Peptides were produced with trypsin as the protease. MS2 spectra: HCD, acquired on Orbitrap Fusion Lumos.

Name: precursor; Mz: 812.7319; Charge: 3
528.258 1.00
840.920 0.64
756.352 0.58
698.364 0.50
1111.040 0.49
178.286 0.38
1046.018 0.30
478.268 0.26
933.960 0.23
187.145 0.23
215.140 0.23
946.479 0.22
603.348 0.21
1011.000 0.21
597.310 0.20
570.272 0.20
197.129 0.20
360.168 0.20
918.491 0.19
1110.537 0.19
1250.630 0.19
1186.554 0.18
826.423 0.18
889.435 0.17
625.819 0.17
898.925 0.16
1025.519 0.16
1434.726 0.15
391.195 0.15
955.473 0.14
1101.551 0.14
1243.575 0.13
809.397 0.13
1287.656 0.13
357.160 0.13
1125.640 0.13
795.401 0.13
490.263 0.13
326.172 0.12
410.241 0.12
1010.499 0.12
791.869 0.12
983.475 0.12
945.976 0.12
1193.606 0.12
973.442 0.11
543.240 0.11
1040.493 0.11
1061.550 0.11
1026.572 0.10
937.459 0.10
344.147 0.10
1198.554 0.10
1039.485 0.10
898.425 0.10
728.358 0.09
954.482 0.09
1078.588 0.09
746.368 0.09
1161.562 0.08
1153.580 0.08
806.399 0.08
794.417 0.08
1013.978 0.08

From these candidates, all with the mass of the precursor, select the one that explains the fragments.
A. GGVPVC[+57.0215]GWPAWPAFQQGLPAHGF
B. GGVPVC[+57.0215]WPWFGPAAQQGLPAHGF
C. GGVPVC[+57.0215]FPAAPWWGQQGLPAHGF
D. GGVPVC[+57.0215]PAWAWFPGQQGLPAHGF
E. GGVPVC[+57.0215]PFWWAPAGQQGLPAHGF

The answer is B, GGVPVC[+57.0215]WPWFGPAAQQGLPAHGF.

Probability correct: 99%
Ions assigned: 197.129 VP internal, 357.160 PVC[+57.0215] internal, 360.168 y3, 410.241 b5, 528.258 y5, 543.240 PVC[+57.0215]W internal, 570.272 b6, 597.310 y12++, 625.819 y13++, 698.364 y7, 728.358 a7, 756.352 b7, 809.397 y8-NH3, 826.423 y8, 840.920 y16++, 933.960 y17++, 937.459 y9-NH3, 954.482 y9, 1013.978 y18++, 1025.519 y10, 1039.485 b9, 1040.493 b9 M+1, 1161.562 y21++, 1186.554 b10, 1193.606 y12, 1243.575 b11, 1250.630 y13